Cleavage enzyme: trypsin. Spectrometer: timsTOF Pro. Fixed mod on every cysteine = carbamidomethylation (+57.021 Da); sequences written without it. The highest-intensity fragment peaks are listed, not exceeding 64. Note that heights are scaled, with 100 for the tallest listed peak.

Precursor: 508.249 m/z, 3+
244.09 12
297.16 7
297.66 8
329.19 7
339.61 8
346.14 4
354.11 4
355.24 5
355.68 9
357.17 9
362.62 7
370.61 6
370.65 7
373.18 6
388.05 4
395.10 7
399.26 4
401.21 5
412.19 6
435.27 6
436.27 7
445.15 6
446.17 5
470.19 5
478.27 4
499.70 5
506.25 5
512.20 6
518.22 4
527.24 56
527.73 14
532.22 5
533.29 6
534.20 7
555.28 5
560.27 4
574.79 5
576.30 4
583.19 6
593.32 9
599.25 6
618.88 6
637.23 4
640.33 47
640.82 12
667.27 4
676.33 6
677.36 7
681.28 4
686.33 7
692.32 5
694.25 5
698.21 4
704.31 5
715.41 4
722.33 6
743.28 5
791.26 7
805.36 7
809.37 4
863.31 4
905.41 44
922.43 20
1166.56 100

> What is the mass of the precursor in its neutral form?
Computed: 1521.725 Da. Method: (m/z − 1.00728) × 3.

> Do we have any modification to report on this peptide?
The answer is no.

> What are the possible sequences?
DGALIMVDDDRFR
Reliability: high, 99%

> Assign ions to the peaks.
- y4, 593.32
- y4(2+), 297.16
- y6(2+), 412.19
- y7, 922.43
- y8(2+), 527.24
- y9, 1166.56
- y10(2+), 640.33
- b3, 244.09
- y4-17, 576.30
- y6-18, 805.36
- y7-17, 905.41
- y9-18(2+), 574.79
- MVD internal, 346.14
- VDDD internal, 445.15

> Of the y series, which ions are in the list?
y4, y6, y7, y8, y9 and y10.

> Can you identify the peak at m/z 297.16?
m/z 297.16 is assigned as y4(2+), that is, the last 4 residues (DRFR), charge 2+.